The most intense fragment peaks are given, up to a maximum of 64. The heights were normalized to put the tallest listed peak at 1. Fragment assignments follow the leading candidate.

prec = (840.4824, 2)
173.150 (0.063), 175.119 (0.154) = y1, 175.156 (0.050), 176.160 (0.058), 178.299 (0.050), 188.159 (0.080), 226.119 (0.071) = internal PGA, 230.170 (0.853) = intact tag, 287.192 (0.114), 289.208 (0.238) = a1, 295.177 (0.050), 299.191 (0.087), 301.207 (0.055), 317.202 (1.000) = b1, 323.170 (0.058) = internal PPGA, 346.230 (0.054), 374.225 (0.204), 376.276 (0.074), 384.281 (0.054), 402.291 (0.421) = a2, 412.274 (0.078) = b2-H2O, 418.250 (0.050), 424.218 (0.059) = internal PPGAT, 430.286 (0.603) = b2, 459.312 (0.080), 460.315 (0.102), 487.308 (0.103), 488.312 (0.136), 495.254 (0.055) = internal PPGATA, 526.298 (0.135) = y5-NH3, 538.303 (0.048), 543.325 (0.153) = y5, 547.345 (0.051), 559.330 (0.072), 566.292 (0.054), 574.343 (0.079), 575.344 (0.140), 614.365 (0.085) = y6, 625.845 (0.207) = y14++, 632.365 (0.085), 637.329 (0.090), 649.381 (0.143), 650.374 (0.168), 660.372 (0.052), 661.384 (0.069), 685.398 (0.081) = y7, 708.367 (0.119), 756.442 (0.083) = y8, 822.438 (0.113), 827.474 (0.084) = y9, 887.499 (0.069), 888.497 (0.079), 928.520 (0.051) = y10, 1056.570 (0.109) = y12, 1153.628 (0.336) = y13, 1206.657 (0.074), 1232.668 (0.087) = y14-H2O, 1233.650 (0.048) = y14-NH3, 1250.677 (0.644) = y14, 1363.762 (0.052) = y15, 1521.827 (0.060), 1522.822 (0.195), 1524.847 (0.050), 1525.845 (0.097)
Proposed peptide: (tmt)-SLPPGATAAAAPGTLR
Certainty: very strong
Molecular formula: C71[13C]4H127N20[15N]O22
Calculated monoisotopic mass: 1678.9569 Da
Bonds covered: 11 of 15
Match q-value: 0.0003
From protein: Inner nuclear membrane protein Man1 (Lemd3, Q9WU40)
Location: 419-434
Taxon: Mus musculus
Neutral mass: 1678.950 Da
Specificity: one end was not made by the enzyme

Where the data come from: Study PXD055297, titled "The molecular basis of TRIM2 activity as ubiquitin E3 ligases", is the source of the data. Organisms in this study: Homo sapiens and Mus musculus. Sample conditions: method: TMT isobaric labelling, high pH reversed-phase fractionation, nanoLC-MS/MS DDA; fraction: fraction 10. The proteins were cleaved with trypsin. Fragmentation used: HCD.